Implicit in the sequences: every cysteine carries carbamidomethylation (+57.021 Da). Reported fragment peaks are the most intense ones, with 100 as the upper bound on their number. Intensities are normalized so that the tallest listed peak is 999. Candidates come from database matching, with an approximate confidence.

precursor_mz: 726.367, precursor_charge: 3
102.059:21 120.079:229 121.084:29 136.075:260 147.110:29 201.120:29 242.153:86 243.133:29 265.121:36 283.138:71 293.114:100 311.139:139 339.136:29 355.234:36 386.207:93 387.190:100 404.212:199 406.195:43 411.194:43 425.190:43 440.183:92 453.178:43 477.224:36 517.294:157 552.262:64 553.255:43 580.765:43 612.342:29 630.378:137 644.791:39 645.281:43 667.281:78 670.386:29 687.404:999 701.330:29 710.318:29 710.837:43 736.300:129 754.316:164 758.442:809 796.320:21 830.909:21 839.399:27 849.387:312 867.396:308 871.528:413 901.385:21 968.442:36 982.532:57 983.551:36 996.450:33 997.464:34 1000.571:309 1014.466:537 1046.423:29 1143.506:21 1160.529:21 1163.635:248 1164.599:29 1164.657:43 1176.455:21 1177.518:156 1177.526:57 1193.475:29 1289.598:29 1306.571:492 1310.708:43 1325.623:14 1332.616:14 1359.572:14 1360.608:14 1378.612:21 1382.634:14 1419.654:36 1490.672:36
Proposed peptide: SNHNVDSIFYELAGLIQEK 99%
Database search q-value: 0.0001
Neutral mass: 2176.079 Da
Order taken from the database: S1-H3, Q17-E18
Fragment matches: 120.079 = F immonium | 121.084 = F immonium iso1 | 136.075 = Y immonium | 147.110 = y1+ | 243.133 = int(EL) | 265.121 = int(YE-CO) | 293.114 = int(YE) | 311.139 = int(FY) | 339.136 = b3+ | 355.234 = int(LIQ) | 386.207 = y3-H2O+ | 387.190 = y3-NH3+ | 404.212 = y3+ | 406.195 = int(YEL) | 425.190 = b8-H2O++ | 440.183 = int(FYE) | 453.178 = b4+ | 517.294 = y4+ | 552.262 = b5+ | 580.765 = b10-NH3++ | 630.378 = y5+ | 644.791 = b11-H2O++ | 645.281 = b11-NH3++ | 667.281 = b6+ | 670.386 = y6-NH3+ | 687.404 = y6+ | 701.330 = b12-H2O++ | 710.318 = b12++ | 736.300 = b7-H2O+ | 754.316 = b7+ | 758.442 = y7+ | 830.909 = b15++ | 839.399 = a8+ | 849.387 = b8-H2O+ | 867.396 = b8+ | 871.528 = y8+ | 983.551 = y9-NH3+ | 996.450 = b9-H2O+ | 1000.571 = y9+ | 1014.466 = b9+ | 1163.635 = y10+ | 1177.526 = b10+ | 1306.571 = b11+ | 1310.708 = y11+ | 1419.654 = b12+ | 1490.672 = b13+

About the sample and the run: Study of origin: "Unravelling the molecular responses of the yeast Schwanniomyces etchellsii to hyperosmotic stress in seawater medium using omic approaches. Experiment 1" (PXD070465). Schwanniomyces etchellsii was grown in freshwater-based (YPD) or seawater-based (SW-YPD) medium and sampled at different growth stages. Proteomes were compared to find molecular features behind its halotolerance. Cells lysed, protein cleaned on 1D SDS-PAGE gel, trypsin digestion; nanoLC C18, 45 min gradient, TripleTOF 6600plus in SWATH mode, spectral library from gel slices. Sample details: organism: Schwanniomyces etchellsii; strain: CECT 11406; material: yeast cells. Enzyme: trypsin. The mass spectrometer was TripleTOF 6600+.